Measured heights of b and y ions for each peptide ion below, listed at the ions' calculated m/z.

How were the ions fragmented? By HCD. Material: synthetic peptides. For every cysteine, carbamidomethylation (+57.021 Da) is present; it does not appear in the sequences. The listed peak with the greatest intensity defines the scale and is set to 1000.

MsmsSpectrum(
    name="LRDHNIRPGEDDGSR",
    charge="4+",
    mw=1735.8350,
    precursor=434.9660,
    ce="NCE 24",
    m_z=[261.643, 318.664, 319.172, 385.219, 396.879, 434.199, 435.222, 451.548, 473.564, 494.726, 522.278, 549.226, 551.268, 594.815, 608.289, 652.329],
    ab=[50, 50, 60, 10, 20, 40, 1000, 20, 40, 40, 30, 20, 70, 20, 110, 20],
    ion=["b(4)++", "b(5)++", "y(3)", "b(3)", "b(10)+++", "y(4)", "b(11)+++", "y(12)+++", "b(12)+++", "y(9)++", "b(4)", "y(5)", "y(10)++", "b(10)++", "y(11)++", "b(11)++"]
)

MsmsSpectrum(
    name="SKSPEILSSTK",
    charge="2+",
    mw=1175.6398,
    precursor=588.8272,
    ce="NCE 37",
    m_z=[147.113, 216.134, 248.160, 303.166, 335.193, 400.219, 422.225, 437.748, 481.264, 535.309, 545.311, 642.346, 648.393, 777.435, 874.488, 961.520],
    ab=[100, 1000, 120, 410, 160, 20, 470, 170, 20, 330, 20, 10, 210, 100, 490, 380],
    ion=["y(1)", "b(2)", "y(2)", "b(3)", "y(3)", "b(4)", "y(4)", "y(8)++", "y(9)++", "y(5)", "y(10)++", "b(6)", "y(6)", "y(7)", "y(8)", "y(9)"]
)

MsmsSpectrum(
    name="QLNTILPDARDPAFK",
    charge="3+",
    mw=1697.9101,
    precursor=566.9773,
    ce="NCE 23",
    m_z=[147.113, 242.150, 402.722, 462.271, 508.762, 565.304, 570.325, 619.330, 621.846, 672.370, 729.391, 785.933],
    ab=[48, 167, 571, 333, 452, 1000, 24, 48, 405, 238, 476, 48],
    ion=["y(1)", "b(2)", "y(7)++", "y(4)", "y(9)++", "y(10)++", "b(5)", "b(11)++", "y(11)++", "y(12)++", "y(13)++", "y(14)++"]
)